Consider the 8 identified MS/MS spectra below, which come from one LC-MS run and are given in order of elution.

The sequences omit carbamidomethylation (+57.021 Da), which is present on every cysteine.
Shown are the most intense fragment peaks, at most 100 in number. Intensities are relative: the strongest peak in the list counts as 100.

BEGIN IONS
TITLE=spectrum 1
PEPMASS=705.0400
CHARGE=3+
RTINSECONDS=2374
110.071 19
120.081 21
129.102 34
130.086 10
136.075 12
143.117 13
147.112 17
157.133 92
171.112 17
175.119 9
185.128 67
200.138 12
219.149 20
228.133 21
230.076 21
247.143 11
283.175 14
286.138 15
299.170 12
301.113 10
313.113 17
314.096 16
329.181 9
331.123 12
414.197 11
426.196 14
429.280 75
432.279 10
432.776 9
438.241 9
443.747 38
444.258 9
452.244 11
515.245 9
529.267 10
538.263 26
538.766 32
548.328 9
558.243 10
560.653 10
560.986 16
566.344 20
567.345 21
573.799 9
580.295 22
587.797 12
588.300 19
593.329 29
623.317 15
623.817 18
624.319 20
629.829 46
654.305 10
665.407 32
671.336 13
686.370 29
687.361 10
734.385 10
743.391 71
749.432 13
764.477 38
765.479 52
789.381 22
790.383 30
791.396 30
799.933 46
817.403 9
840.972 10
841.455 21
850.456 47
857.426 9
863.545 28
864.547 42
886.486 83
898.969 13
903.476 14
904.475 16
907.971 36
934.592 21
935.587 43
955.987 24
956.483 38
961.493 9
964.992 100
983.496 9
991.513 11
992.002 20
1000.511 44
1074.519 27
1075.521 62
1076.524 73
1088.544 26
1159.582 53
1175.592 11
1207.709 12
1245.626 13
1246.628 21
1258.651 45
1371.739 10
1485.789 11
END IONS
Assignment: LANDTLNIVASDHRPFTTK, high
Formula: C92H149N27O30 | Calculated mass: 2112.0964 Da | Bond coverage: 14 of 18
Labelled peaks:
110.071,immonium H
120.081,immonium F
129.102,y1-H2O
130.086,y1-NH3
143.117,int. VA-CO
147.112,y1
157.133,a2
171.112,int. VA
185.128,b2
200.138,int. LN-CO
228.133,int. LN
230.076,int. ND
299.170,b3
301.113,int. AND
313.113,int. NDT-H2O
329.181,int. TLN
331.123,int. NDT
414.197,b4
443.747,y7++
515.245,b5
580.295,y10++
593.329,y5
629.829,y11++
686.370,y12++
734.385,y13-H2O++
743.391,y13++
749.432,y6
799.933,y14++
841.455,y15-H2O++
850.456,y15++
886.486,y7
898.969,y16-H2O++
907.971,y16++
955.987,y17-H2O++
956.483,y17-NH3++
964.992,y17++
983.496,y8-H2O
991.513,y18-H2O++
992.002,y18-NH3++
1000.511,y18++
1088.544,y9
1159.582,y10
1258.651,y11
1371.739,y12
1485.789,y13

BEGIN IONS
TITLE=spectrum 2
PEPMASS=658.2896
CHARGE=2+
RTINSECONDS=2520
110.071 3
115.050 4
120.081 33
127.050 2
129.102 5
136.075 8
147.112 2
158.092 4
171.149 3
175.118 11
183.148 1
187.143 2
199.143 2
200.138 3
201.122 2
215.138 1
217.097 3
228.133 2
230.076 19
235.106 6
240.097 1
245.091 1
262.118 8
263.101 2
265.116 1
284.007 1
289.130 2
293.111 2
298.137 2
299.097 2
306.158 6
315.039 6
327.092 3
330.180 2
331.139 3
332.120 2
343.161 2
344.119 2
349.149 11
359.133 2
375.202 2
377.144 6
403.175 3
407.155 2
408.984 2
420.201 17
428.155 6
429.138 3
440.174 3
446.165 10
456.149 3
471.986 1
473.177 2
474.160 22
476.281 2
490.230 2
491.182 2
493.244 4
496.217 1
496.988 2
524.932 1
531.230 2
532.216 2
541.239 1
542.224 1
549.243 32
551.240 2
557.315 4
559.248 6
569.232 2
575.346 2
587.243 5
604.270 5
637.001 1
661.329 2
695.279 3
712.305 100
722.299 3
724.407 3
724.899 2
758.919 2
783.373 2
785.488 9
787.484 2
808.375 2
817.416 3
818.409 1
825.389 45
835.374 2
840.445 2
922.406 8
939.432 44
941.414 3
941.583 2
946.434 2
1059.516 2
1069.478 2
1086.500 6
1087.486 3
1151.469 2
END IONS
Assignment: GGDFNLYENMR, high
Formula: C56H82N16O19S | Calculated mass: 1314.5663 Da | Bond coverage: 9 of 10
Labelled peaks:
115.050,b2
120.081,immonium F
136.075,immonium Y
158.092,y1-NH3
175.118,y1
200.138,int. NL-CO
228.133,int. NL
230.076,b3
235.106,int. DF-CO
262.118,int. FN
263.101,int. DF
265.116,int. YE-CO
289.130,y2-NH3
293.111,int. YE
306.158,y2
349.149,a4
359.133,b4-H2O
375.202,int. FNL
377.144,b4
403.175,y3-NH3
407.155,int. YEN
420.201,y3
473.177,b5-H2O
474.160,b5-NH3
490.230,int. DFNL
491.182,b5
531.230,y4-H2O
532.216,y4-NH3
549.243,y4
587.243,b6-NH3
604.270,b6
695.279,y5-NH3
712.305,y5
825.389,y6
922.406,y7-NH3
939.432,y7
1069.478,y8-NH3
1086.500,y8

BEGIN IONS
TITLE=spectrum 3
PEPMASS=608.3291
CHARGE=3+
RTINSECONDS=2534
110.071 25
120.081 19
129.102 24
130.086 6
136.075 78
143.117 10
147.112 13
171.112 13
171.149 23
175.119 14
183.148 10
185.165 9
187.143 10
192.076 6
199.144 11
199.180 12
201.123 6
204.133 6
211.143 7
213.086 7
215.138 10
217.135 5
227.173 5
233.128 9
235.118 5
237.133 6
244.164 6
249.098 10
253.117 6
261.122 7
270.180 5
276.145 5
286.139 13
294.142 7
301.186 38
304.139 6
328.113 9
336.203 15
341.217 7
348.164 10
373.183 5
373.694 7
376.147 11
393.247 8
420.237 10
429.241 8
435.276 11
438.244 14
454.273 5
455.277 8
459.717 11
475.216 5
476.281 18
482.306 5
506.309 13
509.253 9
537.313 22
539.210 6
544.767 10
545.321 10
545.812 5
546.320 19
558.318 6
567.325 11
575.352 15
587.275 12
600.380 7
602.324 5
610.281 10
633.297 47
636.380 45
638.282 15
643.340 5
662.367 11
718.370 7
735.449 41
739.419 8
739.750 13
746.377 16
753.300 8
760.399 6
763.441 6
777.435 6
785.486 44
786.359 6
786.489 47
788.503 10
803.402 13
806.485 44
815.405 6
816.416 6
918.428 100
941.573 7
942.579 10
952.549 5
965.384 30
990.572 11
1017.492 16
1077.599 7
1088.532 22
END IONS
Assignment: DRTPYLGDVAVVVHPGK, high
Formula: C82H131N23O24 | Calculated mass: 1821.9737 Da | Bond coverage: 13 of 16
Labelled peaks:
110.071,immonium H
129.102,y1-H2O
130.086,y1-NH3
136.075,immonium Y
143.117,int. LG-CO
147.112,y1
171.112,int. LG
171.149,int. VV-CO
199.144,int. VV
204.133,y2
233.128,int. PY-CO
235.118,int. HP
237.133,int. VH
261.122,int. PY
270.180,int. VAV
286.139,int. LGD
301.186,y3
336.203,int. VVH
373.183,b3
373.694,b6++
420.237,y4-H2O
438.244,y4
459.717,b8++
509.253,b9++
537.313,y5
544.767,b10++
602.324,prec-H2O+++
633.297,b5
636.380,y6
735.449,y7
746.377,b6
803.402,b7
806.485,y8
918.428,b8
1017.492,b9
1077.599,y11
1088.532,b10

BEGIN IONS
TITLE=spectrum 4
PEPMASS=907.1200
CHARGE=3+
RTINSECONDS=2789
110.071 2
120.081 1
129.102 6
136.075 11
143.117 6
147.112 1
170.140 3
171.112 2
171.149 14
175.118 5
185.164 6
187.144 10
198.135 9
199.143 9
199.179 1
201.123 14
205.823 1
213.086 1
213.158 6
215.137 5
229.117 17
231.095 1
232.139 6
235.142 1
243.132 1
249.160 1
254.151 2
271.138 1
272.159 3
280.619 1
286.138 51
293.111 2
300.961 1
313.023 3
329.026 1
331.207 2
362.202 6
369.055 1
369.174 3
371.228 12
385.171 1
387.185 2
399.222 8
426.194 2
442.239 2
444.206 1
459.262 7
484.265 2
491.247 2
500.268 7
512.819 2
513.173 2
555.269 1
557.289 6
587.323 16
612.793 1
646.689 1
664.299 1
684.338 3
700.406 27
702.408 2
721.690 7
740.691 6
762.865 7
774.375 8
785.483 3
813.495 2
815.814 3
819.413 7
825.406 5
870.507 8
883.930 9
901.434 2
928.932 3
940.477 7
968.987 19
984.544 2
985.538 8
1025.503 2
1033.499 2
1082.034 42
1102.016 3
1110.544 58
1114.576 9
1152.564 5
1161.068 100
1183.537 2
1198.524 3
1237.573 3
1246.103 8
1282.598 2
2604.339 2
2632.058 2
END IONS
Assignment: DLGITGPEGIEISRPEELEAEATHR, high
Formula: C115H187N33O43 | Calculated mass: 2718.3461 Da | Bond coverage: 15 of 24
Labelled peaks:
110.071,immonium H
143.117,int. LG-CO
171.112,int. LG
175.118,y1
187.144,int. IT-CO
201.123,a2
215.137,int. IT
229.117,b2
243.132,int. IE
254.151,int. GIT-H2O
272.159,int. GIT
286.138,b3
371.228,a4
385.171,int. TGPE
399.222,b4
484.265,y4
500.268,b5
557.289,b6
684.338,y6
762.865,y13++
819.413,y14++
883.930,y15++
901.434,prec-NH3+++
940.477,y16++
968.987,y17++
1033.499,y18++
1082.034,y19++
1110.544,y20++
1152.564,y21-NH3++
1161.068,y21++
2604.339,y24

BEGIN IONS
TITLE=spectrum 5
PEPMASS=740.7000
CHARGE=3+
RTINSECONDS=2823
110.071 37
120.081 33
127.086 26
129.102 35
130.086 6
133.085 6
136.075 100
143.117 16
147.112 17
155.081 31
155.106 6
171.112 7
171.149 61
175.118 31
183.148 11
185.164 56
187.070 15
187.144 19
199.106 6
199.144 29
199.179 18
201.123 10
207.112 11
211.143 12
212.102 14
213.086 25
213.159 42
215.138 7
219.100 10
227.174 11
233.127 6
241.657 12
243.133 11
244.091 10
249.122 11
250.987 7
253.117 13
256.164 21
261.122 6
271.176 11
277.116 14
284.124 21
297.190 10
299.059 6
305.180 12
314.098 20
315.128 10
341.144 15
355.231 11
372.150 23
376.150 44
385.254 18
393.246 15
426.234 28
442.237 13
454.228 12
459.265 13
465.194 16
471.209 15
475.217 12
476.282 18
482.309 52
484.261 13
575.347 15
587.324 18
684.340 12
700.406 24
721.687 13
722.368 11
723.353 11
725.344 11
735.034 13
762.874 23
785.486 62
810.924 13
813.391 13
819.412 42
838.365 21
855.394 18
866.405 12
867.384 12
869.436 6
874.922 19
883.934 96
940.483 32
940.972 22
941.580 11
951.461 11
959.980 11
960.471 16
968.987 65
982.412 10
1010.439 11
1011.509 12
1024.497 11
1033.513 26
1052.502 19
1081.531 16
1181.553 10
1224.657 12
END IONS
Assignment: GPEGIEISRPEELEAEATHR, high
Formula: C93H150N28O35 | Calculated mass: 2219.0818 Da | Bond coverage: 10 of 19
Labelled peaks:
110.071,immonium H
127.086,a2
155.081,b2
175.118,y1
284.124,b3
341.144,b4
426.234,a5
454.228,b5
484.261,y4
684.340,y6
762.874,y13++
813.391,y7
819.412,y14++
874.922,y15-H2O++
883.934,y15++
940.483,y16++
959.980,y17-H2O++
960.471,y17-NH3++
968.987,y17++
1024.497,y18-H2O++
1033.513,y18++

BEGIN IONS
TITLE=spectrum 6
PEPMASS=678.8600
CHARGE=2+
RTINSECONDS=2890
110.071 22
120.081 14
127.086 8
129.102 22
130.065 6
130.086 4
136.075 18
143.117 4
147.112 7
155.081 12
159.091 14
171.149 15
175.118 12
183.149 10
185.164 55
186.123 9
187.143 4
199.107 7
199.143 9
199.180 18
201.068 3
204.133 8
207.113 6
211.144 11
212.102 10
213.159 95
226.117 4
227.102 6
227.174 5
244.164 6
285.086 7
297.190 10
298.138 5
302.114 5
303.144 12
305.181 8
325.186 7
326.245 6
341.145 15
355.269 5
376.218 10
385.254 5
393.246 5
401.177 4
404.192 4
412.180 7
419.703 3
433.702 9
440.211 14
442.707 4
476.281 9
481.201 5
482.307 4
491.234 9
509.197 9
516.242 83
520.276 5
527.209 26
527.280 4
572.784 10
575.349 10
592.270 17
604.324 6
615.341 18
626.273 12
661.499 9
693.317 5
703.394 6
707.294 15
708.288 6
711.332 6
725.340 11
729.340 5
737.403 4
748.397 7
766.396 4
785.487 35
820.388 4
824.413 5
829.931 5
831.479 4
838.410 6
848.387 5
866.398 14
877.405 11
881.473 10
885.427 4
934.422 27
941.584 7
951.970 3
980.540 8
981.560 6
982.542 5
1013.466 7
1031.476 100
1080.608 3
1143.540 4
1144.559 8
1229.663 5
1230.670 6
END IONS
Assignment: LVIPGGIDTSTHF, high
Formula: C62H97N15O19 | Calculated mass: 1355.7085 Da | Bond coverage: 9 of 12
Labelled peaks:
110.071,immonium H
120.081,immonium F
127.086,int. PG-CO
155.081,int. PG
183.149,int. IP-CO
185.164,a2
211.144,int. IP
212.102,int. PGG
213.159,b2
303.144,y2
325.186,int. IPGG
326.245,b3
404.192,y3
440.211,int. PGGID
516.242,y10++
572.784,y11++
592.270,y5
707.294,y6
820.388,y7
877.405,y8
934.422,y9
1013.466,y10-H2O
1031.476,y10
1144.559,y11

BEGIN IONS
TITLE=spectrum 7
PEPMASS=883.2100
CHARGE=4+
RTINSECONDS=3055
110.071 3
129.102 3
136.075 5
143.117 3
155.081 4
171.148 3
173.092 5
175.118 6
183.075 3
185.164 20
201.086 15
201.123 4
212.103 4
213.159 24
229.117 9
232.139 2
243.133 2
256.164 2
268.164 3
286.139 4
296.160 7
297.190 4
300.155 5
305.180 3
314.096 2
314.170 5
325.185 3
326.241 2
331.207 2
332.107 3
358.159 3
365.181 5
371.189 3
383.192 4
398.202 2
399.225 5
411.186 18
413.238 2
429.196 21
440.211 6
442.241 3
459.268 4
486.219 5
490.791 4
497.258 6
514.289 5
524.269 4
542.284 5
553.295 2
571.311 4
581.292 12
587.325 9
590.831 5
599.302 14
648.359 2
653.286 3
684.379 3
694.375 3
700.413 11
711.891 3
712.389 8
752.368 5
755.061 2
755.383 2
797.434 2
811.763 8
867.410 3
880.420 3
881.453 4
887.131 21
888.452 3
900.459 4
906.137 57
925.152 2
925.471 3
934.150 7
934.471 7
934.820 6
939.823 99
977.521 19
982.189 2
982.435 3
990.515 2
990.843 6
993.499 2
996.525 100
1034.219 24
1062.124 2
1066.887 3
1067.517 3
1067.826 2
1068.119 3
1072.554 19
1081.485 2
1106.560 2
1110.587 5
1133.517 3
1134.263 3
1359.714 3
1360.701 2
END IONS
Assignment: EALDLGITGPEGIEISRPEELEAEATHRVITIA, fairly high
Formula: C153H253N41O54 | Calculated mass: 3528.8312 Da | Bond coverage: 8 of 32
Labelled peaks:
110.071,immonium H
173.092,a2
183.075,b2-H2O
201.086,b2
296.160,b3-H2O
314.170,b3
411.186,b4-H2O
429.196,b4
514.289,a5
524.269,b5-H2O
542.284,b5
571.311,a6
581.292,b6-H2O
599.302,b6
694.375,b7-H2O
712.389,b7
881.453,y16-NH3++
1110.587,b21++
1134.263,y32+++

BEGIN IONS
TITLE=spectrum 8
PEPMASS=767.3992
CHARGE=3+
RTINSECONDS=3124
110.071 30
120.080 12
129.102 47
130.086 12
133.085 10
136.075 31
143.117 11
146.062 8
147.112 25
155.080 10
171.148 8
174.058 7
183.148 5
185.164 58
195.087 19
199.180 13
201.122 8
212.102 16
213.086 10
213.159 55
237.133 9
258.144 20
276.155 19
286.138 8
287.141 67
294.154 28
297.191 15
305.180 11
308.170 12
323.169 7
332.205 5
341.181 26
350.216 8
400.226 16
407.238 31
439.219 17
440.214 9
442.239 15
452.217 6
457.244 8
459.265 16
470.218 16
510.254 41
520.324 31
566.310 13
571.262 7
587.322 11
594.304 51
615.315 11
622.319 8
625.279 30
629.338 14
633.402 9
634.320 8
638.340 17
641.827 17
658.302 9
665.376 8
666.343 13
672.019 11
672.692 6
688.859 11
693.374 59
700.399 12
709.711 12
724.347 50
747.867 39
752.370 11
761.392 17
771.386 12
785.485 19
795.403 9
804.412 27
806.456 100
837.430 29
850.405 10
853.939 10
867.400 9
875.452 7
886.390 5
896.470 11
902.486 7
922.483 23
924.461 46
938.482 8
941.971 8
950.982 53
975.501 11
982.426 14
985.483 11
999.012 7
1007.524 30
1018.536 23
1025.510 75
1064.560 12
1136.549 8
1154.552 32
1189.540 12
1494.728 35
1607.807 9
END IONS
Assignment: (+42.01)-MIIGHVLPDKETSLVDAYEK, high
Formula: C103H166N24O33S | Calculated mass: 2299.1770 Da | Bond coverage: 18 of 19
Labelled peaks:
110.071,immonium H
129.102,y1-H2O
130.086,y1-NH3
136.075,immonium Y
146.062,a1
147.112,y1
174.058,b1
185.164,int. VL-CO
195.087,int. GH
201.122,int. SL
213.086,int. PD
213.159,int. VL
237.133,int. HV
258.144,y2-H2O
276.155,y2
286.138,int. VDA
287.141,b2
294.154,int. GHV
308.170,int. IGH
341.181,int. PDK
350.216,int. HVL
400.226,b3
407.238,int. IGHV
439.219,y3
457.244,b4
510.254,y4
566.310,a5
594.304,b5
625.279,y5
629.338,b11-H2O++
634.320,y17+++
638.340,b11++
641.827,y11++
658.302,int. PDKETS
665.376,a6
672.019,y18+++
688.859,b12++
693.374,b6
709.711,y19+++
724.347,y6
747.867,y13++
761.392,prec-H2O+++
795.403,y14-H2O++
804.412,y14++
806.456,b7
837.430,y7
853.939,y15++
924.461,y8
941.971,y17-H2O++
950.982,y17++
999.012,y18-NH3++
1007.524,y18++
1018.536,b9
1025.510,y9
1136.549,y10-H2O
1154.552,y10
1494.728,y13
1607.807,y14

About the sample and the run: Source organism: Homo sapiens. Peptides were fragmented with HCD.